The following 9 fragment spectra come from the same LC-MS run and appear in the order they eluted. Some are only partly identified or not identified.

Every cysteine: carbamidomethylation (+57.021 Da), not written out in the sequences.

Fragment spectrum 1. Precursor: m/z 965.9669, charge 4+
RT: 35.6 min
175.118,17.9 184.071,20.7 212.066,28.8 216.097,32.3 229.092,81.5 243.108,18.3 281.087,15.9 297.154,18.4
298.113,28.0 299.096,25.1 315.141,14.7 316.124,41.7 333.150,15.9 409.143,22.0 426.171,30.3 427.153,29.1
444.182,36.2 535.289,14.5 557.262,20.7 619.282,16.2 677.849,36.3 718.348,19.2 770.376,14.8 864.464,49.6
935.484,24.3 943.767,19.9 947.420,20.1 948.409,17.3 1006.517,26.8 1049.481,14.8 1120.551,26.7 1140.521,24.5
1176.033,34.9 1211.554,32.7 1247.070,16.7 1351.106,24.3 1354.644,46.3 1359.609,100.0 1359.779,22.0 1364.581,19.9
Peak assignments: 175.118 y1 +R | 864.464 y8 | 677.849 y13++ | 229.092 b2 +NN | 316.124 b3 +S | 444.182 b4 +Q | 557.262 b5 +I | 212.066 b2-NH3 | 298.113 b3-H2O | 299.096 b3-NH3 | 426.171 b4-H2O | 427.153 b4-NH3 | 216.097 int(ASG) | 297.154 int(PQA)
Peptide matches:
1. NNSQIASGQNQPQAAAGSHQLSMGQPHNAAGPSPHTLR as its M+1 isotope: 55%

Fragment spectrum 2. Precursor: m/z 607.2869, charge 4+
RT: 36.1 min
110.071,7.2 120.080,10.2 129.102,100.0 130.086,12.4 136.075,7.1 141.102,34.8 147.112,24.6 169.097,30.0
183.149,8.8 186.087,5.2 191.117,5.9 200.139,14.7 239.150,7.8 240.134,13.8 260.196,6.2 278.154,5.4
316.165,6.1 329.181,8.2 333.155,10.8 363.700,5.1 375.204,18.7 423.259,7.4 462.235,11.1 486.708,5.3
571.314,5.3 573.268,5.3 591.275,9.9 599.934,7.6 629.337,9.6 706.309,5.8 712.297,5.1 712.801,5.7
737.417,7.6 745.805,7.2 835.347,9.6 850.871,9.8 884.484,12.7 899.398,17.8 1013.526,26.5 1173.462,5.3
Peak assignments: 147.112 y1 +K | 278.154 y2 +M | 375.204 y3 +P | 462.235 y4 +S | 591.275 y5 +E | 706.309 y6 +D | 835.347 y7 +E | 486.708 y8++ +H | 745.805 y13++ | 850.871 y15++ +PL | 899.398 y16++ +P | 599.934 y16+++ | 169.097 b2 +PA | 316.165 b3 +F | 629.337 b6 +GQK | 363.700 b7++ +P | 129.102 y1-H2O | 130.086 y1-NH3 | 573.268 y5-H2O | 141.102 a2 | 186.087 int(GQ) | 333.155 int(FGQ) | 110.071 H immonium | 120.080 F immonium
Peptide matches:
1. PAFGQKPPLSTENSHEDESPMK: 99%
Mods: none
Mass error: -1.4 ppm
Explained intensity: 71%
Protein match: FYN-binding protein 1 (FYB1, O15117)

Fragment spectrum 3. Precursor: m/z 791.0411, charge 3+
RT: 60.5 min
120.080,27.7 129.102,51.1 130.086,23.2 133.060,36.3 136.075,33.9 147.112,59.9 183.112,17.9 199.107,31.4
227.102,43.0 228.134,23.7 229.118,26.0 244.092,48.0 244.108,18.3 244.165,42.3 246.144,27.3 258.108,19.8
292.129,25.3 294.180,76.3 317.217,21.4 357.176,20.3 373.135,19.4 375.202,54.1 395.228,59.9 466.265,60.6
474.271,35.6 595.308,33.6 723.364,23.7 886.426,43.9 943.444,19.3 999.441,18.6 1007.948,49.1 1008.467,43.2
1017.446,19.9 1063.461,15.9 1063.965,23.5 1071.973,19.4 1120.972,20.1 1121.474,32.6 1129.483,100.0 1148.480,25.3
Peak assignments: 147.112 y1 +K | 294.180 y2 +F | 395.228 y3 +T | 466.265 y4 +A | 595.308 y5 +E | 723.364 y6 +Q | 886.426 y7 +Y | 943.444 y15++ | 229.118 b2 +IN[+0.9840] | 357.176 b3 +Q | 129.102 y1-H2O | 130.086 y1-NH3 | 373.135 int(N[+0.9840]QE) | 120.080 F immonium | 136.075 Y immonium
Peptide matches:
1. IN[+0.9840]QEEQRPVQMMYQEATFK: 80%
2. INQ[+0.9840]EEQRPVQMMYQEATFK: 15%
Same sequence; the site is what is uncertain.
Protein match: Serpin B9 (SERPINB9, P50453)

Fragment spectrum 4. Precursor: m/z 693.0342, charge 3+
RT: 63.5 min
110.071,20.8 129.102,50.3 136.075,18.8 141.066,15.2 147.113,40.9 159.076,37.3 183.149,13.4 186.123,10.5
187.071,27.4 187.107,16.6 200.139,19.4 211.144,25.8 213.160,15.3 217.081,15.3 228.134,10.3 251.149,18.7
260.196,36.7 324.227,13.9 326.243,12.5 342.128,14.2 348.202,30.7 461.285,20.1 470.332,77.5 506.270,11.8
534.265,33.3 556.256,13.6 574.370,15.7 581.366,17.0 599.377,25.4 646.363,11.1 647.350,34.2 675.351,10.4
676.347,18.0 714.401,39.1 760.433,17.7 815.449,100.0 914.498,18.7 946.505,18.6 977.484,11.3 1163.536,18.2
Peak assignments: 147.113 y1 +K | 260.196 y2 +L | 470.332 y4 +PL | 599.377 y5 +E | 714.401 y6 +D | 815.449 y7 +T | 187.071 b2 +GE | 534.265 b5 +PLH | 647.350 b6 +I | 760.433 b7 +I | 129.102 y1-H2O | 581.366 y5-H2O | 506.270 y9-NH3++ | 159.076 a2 | 183.149 int(PL-CO) | 211.144 int(PL) | 217.081 int(TD) | 251.149 int(LH) | 324.227 int(PLL) | 342.128 int(DEP) | 348.202 int(PLH) | 461.285 int(PLHI) | 574.370 int(PLHII) | 110.071 H immonium
Peptide matches:
1. GEPLHIIN[+0.9840]SSNVTDEPLLK: 45%
2. GEPLHIINSSN[+0.9840]VTDEPLLK: 40%
3. GEPLHIINSSNVTDEPLLK as its M+1 isotope: 15%
Protein match: Intermembrane lipid transfer protein VPS13C (VPS13C, Q709C8)

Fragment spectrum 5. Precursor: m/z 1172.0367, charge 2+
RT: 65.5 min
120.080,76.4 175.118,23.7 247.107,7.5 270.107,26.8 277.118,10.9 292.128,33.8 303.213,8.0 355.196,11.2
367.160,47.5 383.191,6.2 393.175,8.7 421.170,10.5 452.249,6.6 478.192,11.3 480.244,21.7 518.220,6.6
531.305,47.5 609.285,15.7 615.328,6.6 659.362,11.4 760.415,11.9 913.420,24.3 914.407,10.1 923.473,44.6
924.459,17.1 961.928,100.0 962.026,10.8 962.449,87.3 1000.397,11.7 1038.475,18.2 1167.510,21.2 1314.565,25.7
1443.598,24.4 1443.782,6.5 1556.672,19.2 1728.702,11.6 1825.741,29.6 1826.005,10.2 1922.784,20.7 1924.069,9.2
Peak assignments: 175.118 y1 +R | 303.213 y2 +K | 531.305 y4 +PM | 659.362 y5 +Q | 760.415 y6 +T | 923.473 y7 +Y | 913.420 y15++ | 292.128 b3 +SGF | 421.170 b4 +E | 518.220 b5 +P | 393.175 a4 | 270.107 int(PGD) | 367.160 int(PPGD) | 383.191 int(PGDI) | 480.244 int(PPGDI) | 609.285 int(PPGDIE) | 120.080 F immonium
Peptide matches:
1. SGFEPPGDIEFEDYTQPMKR: 90%
Mods: none
Mass error: +2.7 ppm
Explained intensity: 47%
Protein match: Formin-binding protein 1 (FNBP1, Q96RU3)

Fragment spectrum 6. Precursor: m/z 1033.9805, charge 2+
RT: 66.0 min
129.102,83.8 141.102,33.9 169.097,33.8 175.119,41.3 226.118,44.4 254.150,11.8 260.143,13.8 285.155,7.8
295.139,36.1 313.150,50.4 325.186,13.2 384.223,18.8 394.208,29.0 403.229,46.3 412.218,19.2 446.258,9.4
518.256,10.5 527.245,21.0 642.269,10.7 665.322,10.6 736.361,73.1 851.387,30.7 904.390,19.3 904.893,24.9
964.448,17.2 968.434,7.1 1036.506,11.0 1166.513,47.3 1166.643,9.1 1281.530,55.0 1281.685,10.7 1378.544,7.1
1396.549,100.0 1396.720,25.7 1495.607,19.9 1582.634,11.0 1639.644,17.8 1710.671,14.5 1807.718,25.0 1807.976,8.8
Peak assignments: 175.119 y1 +R | 403.229 y3 +LD | 518.256 y4 +D | 665.322 y5 +F | 736.361 y6 +A | 851.387 y7 +D | 260.143 b2 +MK | 226.118 int(PAG) | 313.150 int(PAGS) | 412.218 int(PAGSV) | 527.245 int(PAGSVN[+0.9840])
Peptide matches:
1. MKPAGSVN[+0.9840]DMALDAFDLDR: 85%
Mods: deamidation on N8
Mass error: +0.8 ppm
Explained intensity: 33%
Protein match: Ena/VASP-like protein (EVL, Q9UI08)

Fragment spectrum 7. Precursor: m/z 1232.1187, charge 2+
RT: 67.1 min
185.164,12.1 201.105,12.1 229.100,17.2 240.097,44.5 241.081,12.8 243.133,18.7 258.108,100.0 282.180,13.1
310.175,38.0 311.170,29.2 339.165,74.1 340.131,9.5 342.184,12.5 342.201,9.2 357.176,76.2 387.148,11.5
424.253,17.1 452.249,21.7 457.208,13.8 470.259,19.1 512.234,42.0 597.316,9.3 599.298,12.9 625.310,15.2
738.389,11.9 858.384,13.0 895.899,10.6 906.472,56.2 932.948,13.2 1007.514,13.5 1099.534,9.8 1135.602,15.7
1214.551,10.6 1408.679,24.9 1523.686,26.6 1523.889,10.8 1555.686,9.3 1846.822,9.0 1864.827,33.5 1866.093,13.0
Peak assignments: 310.175 y2 +YK | 512.234 y4 +SD | 258.108 b2 +EQ | 357.176 b3 +V | 470.259 b4 +L | 599.298 b5 +E | 240.097 b2-H2O | 241.081 b2-NH3 | 339.165 b3-H2O | 452.249 b4-H2O | 201.105 int(PM-CO) | 229.100 int(PM) | 243.133 int(LE) | 282.180 int(PAL) | 342.184 int(PML) | 342.201 int(VLE) | 457.208 int(PMLN[+0.9840])
Peptide matches:
1. EQVLEPMLN[+0.9840]GTDKTPALISDYK: 90%
Mods: deamidation on N9
Mass error: -0.9 ppm
Explained intensity: 58%
Protein match: DNA topoisomerase 2-beta (TOP2B, Q02880)

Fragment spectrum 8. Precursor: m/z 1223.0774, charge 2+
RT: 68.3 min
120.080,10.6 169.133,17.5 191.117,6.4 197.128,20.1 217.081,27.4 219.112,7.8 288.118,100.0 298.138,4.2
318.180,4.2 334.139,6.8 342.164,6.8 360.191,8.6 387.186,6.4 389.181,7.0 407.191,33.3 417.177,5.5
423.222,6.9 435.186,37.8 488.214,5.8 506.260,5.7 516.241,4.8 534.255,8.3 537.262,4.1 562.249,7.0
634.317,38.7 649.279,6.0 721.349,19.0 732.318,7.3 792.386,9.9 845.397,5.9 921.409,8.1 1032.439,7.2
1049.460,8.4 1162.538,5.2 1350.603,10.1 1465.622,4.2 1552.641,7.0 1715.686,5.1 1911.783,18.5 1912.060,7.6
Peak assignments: 423.222 y3 +FEK | 537.262 y4 +N | 634.317 y5 +P | 721.349 y6 +S | 792.386 y7 +A | 217.081 b2 +TD | 288.118 b3 +A | 435.186 b4 +F | 534.255 b5 +V | 417.177 b4-H2O | 516.241 b5-H2O | 407.191 a4 | 506.260 a5 | 169.133 int(VP-CO) | 191.117 int(AF-CO) | 197.128 int(VP) | 219.112 int(AF) | 318.180 int(AFV) | 334.139 int(DAF) | 360.191 int(PVY) | 488.214 int(PNFE) | 562.249 int(PVYSD) | 649.279 int(PVYSDS) | 120.080 F immonium
Peptide matches:
1. TDAFVPVYSDSTIQEASPNFEK: 90%
Mods: none
Mass error: +0.8 ppm
Explained intensity: 77%
Protein match: Ankyrin repeat domain-containing protein 12 (ANKRD12, Q6UB98)

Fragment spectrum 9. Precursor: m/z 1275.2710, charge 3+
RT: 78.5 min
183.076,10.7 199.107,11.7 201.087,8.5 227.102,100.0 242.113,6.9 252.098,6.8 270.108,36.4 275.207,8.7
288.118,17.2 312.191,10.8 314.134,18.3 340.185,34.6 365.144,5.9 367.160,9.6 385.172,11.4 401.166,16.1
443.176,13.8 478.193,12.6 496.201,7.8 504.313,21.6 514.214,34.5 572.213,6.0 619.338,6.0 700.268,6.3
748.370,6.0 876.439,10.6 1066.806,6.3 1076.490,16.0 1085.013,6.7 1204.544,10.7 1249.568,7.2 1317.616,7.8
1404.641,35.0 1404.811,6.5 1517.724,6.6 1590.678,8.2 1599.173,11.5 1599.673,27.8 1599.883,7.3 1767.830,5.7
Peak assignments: 275.207 y2 +KK | 504.313 y4 +TQ | 619.338 y5 +D | 876.439 y7 +QE | 201.087 b2 +[+42.0106]-AS | 288.118 b3 +S | 385.172 b4 +P | 514.214 b5 +E | 183.076 b2-H2O | 270.108 b3-H2O | 367.160 b4-H2O | 496.201 b5-H2O | 312.191 int(LPT) | 314.134 int(SPE) | 340.185 int(PEL) | 401.166 int(SSPE) | 443.176 int(PTED)
Peptide matches:
1. [+42.0106]-ASSPELPTEDEQGSWGIDDLHISLQAEQEDTQKK: 90%
Mods: acetylation on the N-terminus
Mass error: +5.3 ppm
Explained intensity: 46%
Protein match: Nesprin-2 (SYNE2, Q8WXH0)

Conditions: The sample is from Homo sapiens. Recorded for this sample: clinical group: histologically normal; time: adult; material: CD8+ T cells; extract: basic reversed-phase peptide fractionation; method: basic reversed-phase fractionation, LTQ Orbitrap Elite; fraction: 07. The protein sample was treated with trypsin for digestion. Fragmentation technique: HCD.